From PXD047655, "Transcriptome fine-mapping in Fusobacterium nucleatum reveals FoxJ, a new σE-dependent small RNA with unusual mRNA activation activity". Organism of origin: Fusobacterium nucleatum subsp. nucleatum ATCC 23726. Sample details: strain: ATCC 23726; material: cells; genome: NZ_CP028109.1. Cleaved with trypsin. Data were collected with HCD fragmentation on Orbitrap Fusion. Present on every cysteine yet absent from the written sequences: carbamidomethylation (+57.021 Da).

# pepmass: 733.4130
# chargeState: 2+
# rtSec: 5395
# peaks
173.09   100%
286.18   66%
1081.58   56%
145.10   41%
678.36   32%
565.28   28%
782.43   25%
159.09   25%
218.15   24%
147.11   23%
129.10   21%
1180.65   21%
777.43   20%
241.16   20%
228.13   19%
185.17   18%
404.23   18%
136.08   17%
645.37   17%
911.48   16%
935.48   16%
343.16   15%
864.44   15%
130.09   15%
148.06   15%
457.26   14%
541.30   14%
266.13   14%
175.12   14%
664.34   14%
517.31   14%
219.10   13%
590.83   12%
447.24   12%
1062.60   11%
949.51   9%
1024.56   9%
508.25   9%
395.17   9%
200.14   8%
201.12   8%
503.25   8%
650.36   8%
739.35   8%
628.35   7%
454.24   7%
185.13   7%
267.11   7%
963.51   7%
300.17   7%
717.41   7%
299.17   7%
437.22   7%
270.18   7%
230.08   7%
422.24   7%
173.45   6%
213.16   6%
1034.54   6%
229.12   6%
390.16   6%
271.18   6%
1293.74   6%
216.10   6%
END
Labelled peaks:
mz,ion
147.11,y1 +K
218.15,y2 +A
404.23,y3 +W
517.31,y4 +L
645.37,y5 +Q
782.43,y6 +H
911.48,y7 +E
1024.56,y8 +L
1081.58,y9 +G
541.30,y9^2
1180.65,y10 +V
590.83,y10^2
1293.74,y11 +L
173.09,b2 +TA
286.18,b3 +L
949.51,b9
1062.60,b10 +L
129.10,y1-18
130.09,y1-17
200.14,y2-18
201.12,y2-17
628.35,y5-17
447.24,y7-18^2
145.10,a2
185.13,internal AL
185.17,internal LV-28
213.16,internal LV
266.13,internal HQ
267.11,internal EH
270.18,internal LVG
300.17,internal LW
395.17,internal EHQ
437.22,internal GLEH
508.25,internal LEHQ
159.09,Imm-W
Ranking: {"TALVGLEHQLWAK": 0.99}
Chemical formula: C68H108N18O18 | Calculated monoisotopic mass: 1464.8089 Da | Explained intensity: 66% | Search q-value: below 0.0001 | Protein: Autotransporter beta-domain protein (HMPREF0397_0697, D5RBW2) | Species: Fusobacterium nucleatum